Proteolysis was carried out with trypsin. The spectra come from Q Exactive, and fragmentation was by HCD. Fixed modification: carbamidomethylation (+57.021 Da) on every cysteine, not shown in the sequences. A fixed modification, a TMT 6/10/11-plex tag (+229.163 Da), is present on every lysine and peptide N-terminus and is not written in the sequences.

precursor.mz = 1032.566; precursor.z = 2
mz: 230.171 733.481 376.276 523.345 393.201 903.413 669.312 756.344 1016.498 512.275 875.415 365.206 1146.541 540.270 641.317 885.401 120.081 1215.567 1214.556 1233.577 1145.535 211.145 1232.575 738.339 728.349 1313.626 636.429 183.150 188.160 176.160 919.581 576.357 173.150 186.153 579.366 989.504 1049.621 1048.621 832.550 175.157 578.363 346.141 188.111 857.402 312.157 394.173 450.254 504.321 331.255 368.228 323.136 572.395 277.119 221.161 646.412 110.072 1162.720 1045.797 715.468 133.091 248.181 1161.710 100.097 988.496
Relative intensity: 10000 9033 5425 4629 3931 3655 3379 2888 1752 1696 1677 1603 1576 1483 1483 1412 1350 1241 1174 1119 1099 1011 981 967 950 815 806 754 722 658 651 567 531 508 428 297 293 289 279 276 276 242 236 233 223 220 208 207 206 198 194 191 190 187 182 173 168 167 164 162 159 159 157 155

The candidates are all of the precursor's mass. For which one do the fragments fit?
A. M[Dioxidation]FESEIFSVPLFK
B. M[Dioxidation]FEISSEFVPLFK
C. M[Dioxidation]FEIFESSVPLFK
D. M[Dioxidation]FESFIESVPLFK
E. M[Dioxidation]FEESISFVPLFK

D, i.e. M[Dioxidation]FESFIESVPLFK.

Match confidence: good, 90%
Annotation:
120.08  Imm-F
183.15  int. PL-CO
211.15  int. PL
230.17  intact tag
277.12  int. FE
365.21  a1
376.28  y1
393.20  b1
512.28  a2
523.35  y2
540.27  b2
636.43  y3
641.32  a3
669.31  b3
715.47  y4-H2O
728.35  a4
733.48  y4
738.34  b4-H2O
756.34  b4
832.55  y5
875.42  a5
885.40  b5-H2O
903.41  b5
919.58  y6
988.50  a6
1016.50  b6
1048.62  y7
1049.62  y7 13C
1145.54  b7
1161.71  y8
1162.72  y8 13C
1214.56  b8-H2O
1215.57  b8-H2O 13C
1232.58  b8
1233.58  b8 13C
1313.63  b9-H2O